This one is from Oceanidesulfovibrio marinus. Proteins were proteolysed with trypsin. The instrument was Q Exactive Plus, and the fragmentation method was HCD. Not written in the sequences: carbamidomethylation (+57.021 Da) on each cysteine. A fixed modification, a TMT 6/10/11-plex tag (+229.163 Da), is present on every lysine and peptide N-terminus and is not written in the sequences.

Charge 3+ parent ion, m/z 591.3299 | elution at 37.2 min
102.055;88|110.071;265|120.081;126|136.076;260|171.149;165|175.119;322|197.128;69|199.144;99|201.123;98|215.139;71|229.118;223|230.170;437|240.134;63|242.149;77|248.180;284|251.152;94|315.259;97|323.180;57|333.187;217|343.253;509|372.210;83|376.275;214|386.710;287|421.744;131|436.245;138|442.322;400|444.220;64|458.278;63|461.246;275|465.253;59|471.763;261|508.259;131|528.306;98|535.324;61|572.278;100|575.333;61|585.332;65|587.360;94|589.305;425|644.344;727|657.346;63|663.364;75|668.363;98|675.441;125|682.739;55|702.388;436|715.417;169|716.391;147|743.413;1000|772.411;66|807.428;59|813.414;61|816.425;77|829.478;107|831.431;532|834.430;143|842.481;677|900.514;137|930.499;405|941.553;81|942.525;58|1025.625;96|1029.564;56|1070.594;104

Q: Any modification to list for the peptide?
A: No, there is none to report.

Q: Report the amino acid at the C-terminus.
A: Residue: arginine (R).

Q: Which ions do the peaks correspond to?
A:
- 175.119: y1 +R
- 333.187: y3 +GT
- 461.246: y4 +Q
- 589.305: y5 +Q
- 702.388: y6 +I
- 831.431: y7 +E
- 930.499: y8 +V
- 1029.564: y9 +V
- 458.278: b2 +EV
- 644.344: b4 +EG
- 743.413: b5 +V
- 842.481: b6 +V
- 941.553: b7 +V
- 1070.594: b8 +E
- 444.220: y4-NH3
- 572.278: y5-NH3
- 813.414: y7-H2O
- 715.417: a5
- 171.149: internal VV-CO
- 199.144: internal VV
- 201.123: internal VE-CO
- 229.118: internal VE
- 242.149: internal IQ
- 102.055: imm. E
- 230.170: cleaved tag

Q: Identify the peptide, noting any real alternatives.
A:
  EVEGVVVEIQQGTR - 0.99

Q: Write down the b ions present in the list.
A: b2, b4, b5, b6, b7 and b8.

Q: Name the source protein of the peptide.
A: Chemotaxis protein (DQK91_13875, A0A6P1ZE19), residues 558 to 571.

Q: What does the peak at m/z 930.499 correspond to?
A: That peak, m/z 930.499, is y8: the last 8 residues (VEIQQGTR), charge 1+.